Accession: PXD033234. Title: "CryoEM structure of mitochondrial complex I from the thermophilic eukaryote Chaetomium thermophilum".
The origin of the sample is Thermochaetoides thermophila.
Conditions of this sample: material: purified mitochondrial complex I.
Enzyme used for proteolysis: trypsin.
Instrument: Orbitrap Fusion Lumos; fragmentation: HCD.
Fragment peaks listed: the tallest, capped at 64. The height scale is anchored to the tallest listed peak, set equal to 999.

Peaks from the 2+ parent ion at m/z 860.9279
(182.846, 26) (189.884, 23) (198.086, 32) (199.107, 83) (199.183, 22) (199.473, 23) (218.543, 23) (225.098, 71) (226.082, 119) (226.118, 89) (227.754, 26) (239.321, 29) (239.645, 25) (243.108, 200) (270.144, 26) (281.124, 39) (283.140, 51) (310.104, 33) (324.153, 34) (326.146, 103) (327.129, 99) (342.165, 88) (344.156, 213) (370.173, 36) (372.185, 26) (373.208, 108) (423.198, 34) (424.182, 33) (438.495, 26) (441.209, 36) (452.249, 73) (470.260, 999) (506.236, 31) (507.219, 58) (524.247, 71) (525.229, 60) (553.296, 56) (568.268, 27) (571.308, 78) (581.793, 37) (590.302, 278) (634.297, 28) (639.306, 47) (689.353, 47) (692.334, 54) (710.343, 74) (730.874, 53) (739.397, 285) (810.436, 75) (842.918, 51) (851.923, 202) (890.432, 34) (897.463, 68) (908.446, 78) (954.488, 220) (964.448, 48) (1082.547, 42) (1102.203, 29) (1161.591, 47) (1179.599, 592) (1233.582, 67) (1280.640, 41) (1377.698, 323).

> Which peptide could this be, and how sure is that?
  QNTPTPQGSAPATPPEK (0.99)

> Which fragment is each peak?
y4+ at 470.260, y12+ at 1179.599, y14+ at 1377.698, y7+ at 739.397, y12++ at 590.302, y10+ at 954.488, b3+ at 344.156, prec-H2O++ at 851.923, b2+ at 243.108, b2-NH3+ at 226.082, y3+ at 373.208, b3-H2O+ at 326.146, b3-NH3+ at 327.129, int PQ at 226.118, int TP at 199.107, y5+ at 571.308, y8+ at 810.436, y4-H2O+ at 452.249, b5-H2O+ at 524.247, b2-H2O+ at 225.098, y9+ at 897.463, b13-H2O+ at 1233.582, b5-NH3+ at 525.229, y5-H2O+ at 553.296, y15-H2O++ at 730.874, int PQG at 283.140, b10-H2O+ at 964.448, y12-H2O+ at 1161.591, y14++ at 689.353, b6+ at 639.306, y11+ at 1082.547, y13+ at 1280.640, y12-NH3++ at 581.793, b4+ at 441.209, int PQGS at 370.173, int PPE at 324.153, b4-H2O+ at 423.198, b4-NH3+ at 424.182, int PTPQGS at 568.268, int PAT at 270.144

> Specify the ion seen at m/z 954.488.
You are looking at y10+ at m/z 954.488, which corresponds to the last 10 residues (GSAPATPPEK), charge 1+.

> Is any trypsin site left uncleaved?
Zero missed sites.

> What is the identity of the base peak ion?
You are looking at y4+ at m/z 470.260, which corresponds to the last 4 residues (PPEK), charge 1+.

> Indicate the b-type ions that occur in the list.
b2, b3, b4 and b6.